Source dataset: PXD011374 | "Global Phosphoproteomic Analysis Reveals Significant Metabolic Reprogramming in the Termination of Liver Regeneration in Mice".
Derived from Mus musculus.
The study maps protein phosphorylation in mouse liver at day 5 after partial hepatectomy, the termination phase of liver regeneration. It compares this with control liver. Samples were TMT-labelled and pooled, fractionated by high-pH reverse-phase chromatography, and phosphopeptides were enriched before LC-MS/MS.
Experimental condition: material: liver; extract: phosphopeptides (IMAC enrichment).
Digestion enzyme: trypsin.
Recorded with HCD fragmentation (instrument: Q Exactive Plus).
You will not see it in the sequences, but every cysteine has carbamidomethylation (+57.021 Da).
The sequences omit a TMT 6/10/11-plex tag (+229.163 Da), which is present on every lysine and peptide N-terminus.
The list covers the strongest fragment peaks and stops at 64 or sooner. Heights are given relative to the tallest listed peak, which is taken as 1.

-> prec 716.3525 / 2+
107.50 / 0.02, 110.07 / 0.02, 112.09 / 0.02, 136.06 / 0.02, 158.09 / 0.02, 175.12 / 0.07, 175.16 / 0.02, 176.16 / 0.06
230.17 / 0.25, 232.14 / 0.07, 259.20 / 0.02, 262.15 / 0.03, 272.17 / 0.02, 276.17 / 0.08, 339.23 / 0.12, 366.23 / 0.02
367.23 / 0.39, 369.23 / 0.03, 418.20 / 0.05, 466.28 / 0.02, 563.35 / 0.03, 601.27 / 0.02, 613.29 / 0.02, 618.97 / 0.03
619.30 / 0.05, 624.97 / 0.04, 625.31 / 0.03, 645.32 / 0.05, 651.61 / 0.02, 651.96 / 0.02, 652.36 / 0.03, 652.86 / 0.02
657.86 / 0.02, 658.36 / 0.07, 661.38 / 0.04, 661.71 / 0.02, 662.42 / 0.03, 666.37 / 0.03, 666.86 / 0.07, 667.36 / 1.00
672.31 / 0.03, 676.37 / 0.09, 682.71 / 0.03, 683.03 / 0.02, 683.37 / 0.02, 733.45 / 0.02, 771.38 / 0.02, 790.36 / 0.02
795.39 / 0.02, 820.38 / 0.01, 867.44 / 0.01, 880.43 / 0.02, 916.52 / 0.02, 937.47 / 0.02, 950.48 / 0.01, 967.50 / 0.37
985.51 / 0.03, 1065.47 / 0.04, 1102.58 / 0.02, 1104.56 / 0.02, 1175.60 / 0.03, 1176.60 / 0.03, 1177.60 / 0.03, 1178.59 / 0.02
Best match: HPVVAGGS(+79.97)GEGR 0.99
Modifications: phosphorylation on S8
Calculated monoisotopic mass: 1430.6870 Da
Intensity explained: 66%
Backbone bonds with an ion: 7 of 11
Protein's organism: Mus musculus
Neutral mass: 1430.690 Da
Ions assigned:
667.36 p-H3PO4++
367.23 b1
967.50 y11-H3PO4
230.17 intact tag
339.23 a1
175.12 y1
232.14 y2
418.20 y4
1065.47 y11
672.31 y8-H3PO4
563.35 b3
662.42 b4
733.45 b5
112.09 imm(R-NH3)
771.38 y9-H3PO4
110.07 imm(H)
158.09 y1-NH3
916.52 b8-H3PO4
601.27 y7-H3PO4
1102.58 b10-H3PO4